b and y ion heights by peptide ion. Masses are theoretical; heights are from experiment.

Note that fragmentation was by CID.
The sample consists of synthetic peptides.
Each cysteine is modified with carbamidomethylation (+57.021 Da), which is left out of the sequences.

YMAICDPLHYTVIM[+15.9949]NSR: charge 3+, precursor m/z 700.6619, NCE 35
295.111 7 b2
366.148 5 b3
479.232 2 b4
523.229 2 y4
551.246 1 b9++
568.779 1 y9++
625.322 3 y10++
636.313 4 y5
639.263 1 b5
673.848 6 y11++
683.302 4 b11++
731.361 10 y12++
732.836 3 b12++
735.382 2 y6
754.290 2 b6
811.377 26 y13++
836.429 1 y7
867.919 21 y14++
903.437 100 y15++
963.433 2 b16++
968.958 5 y16++

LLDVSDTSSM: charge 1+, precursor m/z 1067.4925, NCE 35
324.122 1 y3
342.202 13 b3
425.170 9 y4
441.271 8 b4
528.303 19 b5
540.197 11 y5
627.229 58 y6
643.330 36 b6
726.297 60 y7
744.377 91 b7
831.409 100 b8
841.324 25 y8
918.441 82 b9
954.408 7 y9

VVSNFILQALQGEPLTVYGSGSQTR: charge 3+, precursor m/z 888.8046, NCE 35
276.167 8 y2
286.176 2 b3
346.670 4 y7++
400.219 1 b4
404.225 10 y3
428.201 4 y8++
491.257 20 y4
528.259 5 y10++
547.287 6 b5
548.279 38 y5
584.801 6 y11++
633.328 48 y12++
635.311 24 y6
660.372 21 b6
692.332 62 y7
697.849 8 y13++
726.360 43 y14++
773.456 21 b7
790.389 32 y15++
846.931 27 y16++
855.396 100 y8
901.514 12 b8
946.479 18 y18++
954.464 20 y9
972.551 21 b9
1003.021 21 y19++
1055.512 26 y10
1059.563 24 y20++
1085.635 24 b10
1133.097 9 y21++
1168.596 5 y11
1190.119 10 y22++
1213.694 27 b11
1233.635 9 y23++
1265.648 31 y12
1270.715 9 b12
1283.169 4 y24++
1394.691 2 y13
1399.758 40 b13
1451.713 5 y14
1496.811 2 b14
1609.895 1 b15
1810.011 1 b17

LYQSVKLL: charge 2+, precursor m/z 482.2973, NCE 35
245.186 21 y2
277.155 53 b2
344.224 15 y6++
360.208 5 b6++
373.281 23 y3
405.213 23 b3
416.750 33 b7++
425.755 24 y7++
472.349 27 y4
492.245 3 b4
559.381 53 y5
591.314 21 b5
687.440 100 y6
719.409 11 b6
832.493 42 b7
850.503 9 y7

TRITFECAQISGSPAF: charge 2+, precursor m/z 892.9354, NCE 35
334.176 43 y3
371.240 2 b3
421.208 7 y4
472.288 4 b4
478.230 6 y5
554.266 2 b9++
565.262 26 y6
610.808 4 b10++
619.356 12 b5
654.324 1 b11++
678.346 22 y7
682.835 2 b12++
726.351 15 b13++
748.399 18 b6
774.877 9 b14++
806.404 14 y8
810.396 65 b15++
842.412 3 y15++
877.441 7 y9
908.429 7 b7
979.467 16 b8
1037.472 10 y10
1107.525 36 b9
1166.515 9 y11
1220.609 93 b10
1307.641 26 b11
1313.583 5 y12
1364.663 14 b12
1414.631 2 y13
1451.695 100 b13
1527.715 2 y14

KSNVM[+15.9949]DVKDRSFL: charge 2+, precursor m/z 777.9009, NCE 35
429.246 17 b4
432.751 6 y7++
517.253 11 b9++
522.303 44 y4
563.782 11 y9++
576.281 11 b5
595.303 11 b10++
637.330 22 y5
638.819 22 b11++
670.337 17 y11++
691.308 28 b6
712.354 100 b12++
713.853 72 y12++
765.425 17 y6
790.376 11 b7
864.494 50 y7
918.471 11 b8
979.521 22 y8
1033.498 17 b9
1126.556 17 y9
1189.599 11 b10
1276.631 11 b11

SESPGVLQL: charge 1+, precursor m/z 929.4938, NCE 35
373.245 3 y3
529.334 1 y5
557.257 11 b6
626.387 100 y6
670.341 24 b7
713.419 38 y7
798.399 32 b8

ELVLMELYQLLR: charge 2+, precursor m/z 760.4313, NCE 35
243.134 26 b2
288.203 60 y2
342.202 18 b3
401.287 37 y3
403.250 21 y6++
455.286 27 b4
529.346 100 y4
533.292 6 y8++
586.327 29 b5
589.834 18 y9++
639.368 23 y10++
692.409 97 y5
695.910 37 y11++
715.370 44 b6
805.493 56 y6
828.454 56 b7
934.536 61 y7
991.517 47 b8
1065.576 71 y8
1119.575 29 b9
1178.660 50 y9
1232.660 69 b10
1277.729 16 y10
1345.744 77 b11